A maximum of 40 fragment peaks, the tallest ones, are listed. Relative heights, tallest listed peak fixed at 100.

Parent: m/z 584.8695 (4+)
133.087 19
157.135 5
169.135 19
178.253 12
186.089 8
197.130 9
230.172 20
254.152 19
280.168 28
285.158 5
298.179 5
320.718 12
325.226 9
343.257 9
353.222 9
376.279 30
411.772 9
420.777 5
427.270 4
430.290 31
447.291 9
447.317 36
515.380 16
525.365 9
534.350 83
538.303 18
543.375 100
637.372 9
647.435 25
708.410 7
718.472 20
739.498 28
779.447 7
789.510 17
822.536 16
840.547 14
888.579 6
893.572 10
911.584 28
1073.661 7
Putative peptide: (+229.16)-LSIPVTAPVGVGQVAAISAK(+229.16)
Conf.: near certain
Mods: a TMT 6/10/11-plex tag on the N-terminus and a TMT 6/10/11-plex tag on K20
Precursor mass error: +10.4 ppm
Intensity explained: 85%
Precursor neutral mass: 2335.449 Da
Marked peaks:
133.087 19 ?
157.135 5 ?
169.135 19 internal PV-CO
178.253 12 ?
186.089 8 internal GQ
197.130 9 internal PV
230.172 20 whole tag
254.152 19 internal PVG
280.168 28 internal SIP-H2O
285.158 5 internal VGQ
298.179 5 internal SIP
320.718 12 ?
325.226 9 ?
343.257 9 b1+
353.222 9 internal PVGV
376.279 30 y1+
411.772 9 ?
420.777 5 ?
427.270 4 ?
430.290 31 b2+
447.291 9 ?
447.317 36 y2+
515.380 16 a3+
525.365 9 b3-H2O+
534.350 83 y3+
538.303 18 internal PVGVGQ
543.375 100 b3+
637.372 9 ?
647.435 25 y4+
708.410 7 ?
718.472 20 y5+
739.498 28 b5+
779.447 7 ?
789.510 17 y6+
822.536 16 b6-H2O+
840.547 14 b6+
888.579 6 y7+
893.572 10 b7-H2O+
911.584 28 b7+
1073.661 7 y9+

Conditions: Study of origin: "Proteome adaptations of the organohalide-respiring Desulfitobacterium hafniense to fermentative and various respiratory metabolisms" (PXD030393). Source organism: Desulfitobacterium hafniense DCB-2. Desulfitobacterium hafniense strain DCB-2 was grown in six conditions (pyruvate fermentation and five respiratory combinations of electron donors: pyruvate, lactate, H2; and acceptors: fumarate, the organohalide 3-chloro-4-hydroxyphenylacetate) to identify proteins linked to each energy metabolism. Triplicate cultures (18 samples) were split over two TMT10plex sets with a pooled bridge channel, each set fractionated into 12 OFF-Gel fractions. Sample details: strain: DCB-2; material: cells; extract: OFF-Gel peptide fraction; fraction: 12. Proteins were proteolysed with trypsin. MS2 spectra: HCD, acquired on Orbitrap Fusion Lumos.